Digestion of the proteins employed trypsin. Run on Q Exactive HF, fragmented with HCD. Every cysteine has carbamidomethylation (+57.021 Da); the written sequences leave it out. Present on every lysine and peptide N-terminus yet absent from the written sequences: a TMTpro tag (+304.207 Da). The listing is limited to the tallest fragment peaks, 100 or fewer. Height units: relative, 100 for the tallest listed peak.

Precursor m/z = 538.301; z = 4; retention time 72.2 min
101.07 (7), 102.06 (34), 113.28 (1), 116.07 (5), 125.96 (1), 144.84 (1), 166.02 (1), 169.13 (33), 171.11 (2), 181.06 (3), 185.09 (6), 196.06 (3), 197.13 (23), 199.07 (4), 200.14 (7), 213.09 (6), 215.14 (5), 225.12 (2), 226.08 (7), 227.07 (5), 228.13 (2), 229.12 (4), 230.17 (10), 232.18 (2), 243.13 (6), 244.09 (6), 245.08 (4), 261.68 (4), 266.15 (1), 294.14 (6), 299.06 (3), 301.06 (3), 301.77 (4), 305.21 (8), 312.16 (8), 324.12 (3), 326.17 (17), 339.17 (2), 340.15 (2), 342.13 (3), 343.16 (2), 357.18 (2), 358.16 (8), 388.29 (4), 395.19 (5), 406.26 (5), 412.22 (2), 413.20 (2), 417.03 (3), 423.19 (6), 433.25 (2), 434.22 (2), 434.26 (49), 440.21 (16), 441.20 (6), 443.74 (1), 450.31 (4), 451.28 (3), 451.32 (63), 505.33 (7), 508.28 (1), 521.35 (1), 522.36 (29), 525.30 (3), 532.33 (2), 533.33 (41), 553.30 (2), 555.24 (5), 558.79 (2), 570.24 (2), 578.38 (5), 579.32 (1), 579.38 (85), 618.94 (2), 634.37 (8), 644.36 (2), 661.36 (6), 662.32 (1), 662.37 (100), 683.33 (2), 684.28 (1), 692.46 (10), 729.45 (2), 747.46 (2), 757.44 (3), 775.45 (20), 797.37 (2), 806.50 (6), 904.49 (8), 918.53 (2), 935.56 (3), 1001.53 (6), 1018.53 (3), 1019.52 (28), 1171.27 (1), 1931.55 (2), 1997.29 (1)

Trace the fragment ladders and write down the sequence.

For precursor m/z 538.301 and charge 4+: neutral mass 2149.175 Da.

y ladder, read from the C-terminal end, beginning with water plus a proton (19.018):
y1 451.32: +432.30 = K(+304.21)
y2 522.36: +71.04 = A
y3 579.38: +57.02 = G
y4 692.46: +113.08 = L/I
y5 806.50: +114.04 = N
Delta mass, final y ion to intact peptide (MH+): 1343.68 = residues not identified by this step

Beginning at a proton (1.007), read the b ions from the N-terminus:
b1 434.26: +433.25 = E with the terminal +304.21
b2 533.33: +99.07 = V
b3 662.37: +129.04 = E
b4 775.45: +113.08 = L/I
b5 904.49: +129.04 = E
b6 1019.52: +115.03 = D

The complement of y 806.50 lies 325.17 from b 1019.52: residues not identified by this step

These singly charged ions give only part of the sequence: EVELED[325.17]NLGAK. Each L may be isoleucine.

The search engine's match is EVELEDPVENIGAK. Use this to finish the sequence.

- PVE: calculated 325.164, observed 325.17
The peptide's calculated mass is 2149.176 Da.

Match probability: 99%
Fragment annotation: 102.06 is Imm-E | 169.13 is int. PV-28 | 171.11 is int. IG | 185.09 is int. DP-28 | 197.13 is int. PV | 200.14 is int. NI-28 | 213.09 is int. DP | 215.14 is int. EL-28 | 225.12 is int. EL-18 | 226.08 is int. EN-18 | 227.07 is int. ED-18 | 228.13 is int. NI | 229.12 is int. VE | 243.13 is int. EL | 244.09 is int. EN | 245.08 is int. ED | 261.68 is y2^2 | 305.21 is cleaved tag | 312.16 is int. DPV | 324.12 is int. EDP-18 | 326.17 is int. PVE | 339.17 is int. ENI-18 | 340.15 is int. LED-18 | 342.13 is int. EDP | 343.16 is int. VEN | 357.18 is int. ENI | 358.16 is int. LED | 406.26 is a1 | 434.26 is b1 | 440.21 is int. PVEN | 441.20 is int. EDPV | 451.32 is y1 | 505.33 is a2 | 522.36 is y2 | 533.33 is b2 | 553.30 is int. PVENI | 579.38 is y3 | 634.37 is a3 | 644.36 is b3-18 | 662.37 is b3 | 692.46 is y4 | 747.46 is a4 | 757.44 is b4-18 | 775.45 is b4 | 806.50 is y5 | 904.49 is b5 | 1019.52 is b6